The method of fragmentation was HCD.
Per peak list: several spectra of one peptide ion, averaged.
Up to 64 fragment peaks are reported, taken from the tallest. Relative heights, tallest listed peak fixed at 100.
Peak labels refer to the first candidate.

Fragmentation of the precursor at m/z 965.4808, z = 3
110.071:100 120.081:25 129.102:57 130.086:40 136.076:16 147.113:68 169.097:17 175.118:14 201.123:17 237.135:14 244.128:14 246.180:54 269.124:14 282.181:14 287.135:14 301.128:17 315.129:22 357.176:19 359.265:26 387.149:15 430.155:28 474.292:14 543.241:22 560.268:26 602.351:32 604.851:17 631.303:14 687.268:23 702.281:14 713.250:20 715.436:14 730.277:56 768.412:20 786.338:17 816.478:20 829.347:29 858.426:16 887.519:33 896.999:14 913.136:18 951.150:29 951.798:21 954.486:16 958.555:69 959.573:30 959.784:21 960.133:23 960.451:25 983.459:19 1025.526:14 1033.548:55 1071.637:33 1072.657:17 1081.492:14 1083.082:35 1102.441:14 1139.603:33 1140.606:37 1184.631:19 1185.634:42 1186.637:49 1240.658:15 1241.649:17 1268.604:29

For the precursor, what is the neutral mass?
Subtract 1.00728 from the m/z and multiply the result by 3: 2893.421 Da.

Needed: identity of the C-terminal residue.
Lysine (K).

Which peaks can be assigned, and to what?
y1 at 147.11; y2 at 246.18; y3 at 359.27; y4 at 474.29; y6 at 602.35; y7 at 715.44; y8 at 816.48; y9 at 887.52; y10 at 958.56; y11 at 1071.64; y12 2+ at 604.85; y18 2+ at 897.00; y21 2+ at 1033.55; y22 2+ at 1083.08; b3 at 315.13; b4 at 430.16; b6 at 730.28; b7 at 829.35; b10 at 1102.44; y1-H2O at 129.10; y1-NH3 at 130.09; b21-H2O 2+ at 1081.49; a3 at 287.14; a6 at 702.28; int(HV) at 237.14; int(AAT) at 244.13; int(YH) at 301.13; int(IGAD) at 357.18; imm H at 110.07; imm Y at 136.08; y10 isotope at 959.57; y11 isotope at 1072.66

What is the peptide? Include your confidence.
#1 [Carbamyl]-DGVDYHVSADLTGQANHLAATIGADIVK, probability 99%

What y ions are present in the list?
y1, y2, y3, y4, y6, y7, y8, y9, y10, y11, y12, y18, y21 and y22.

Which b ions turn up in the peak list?
b3, b4, b6, b7 and b10.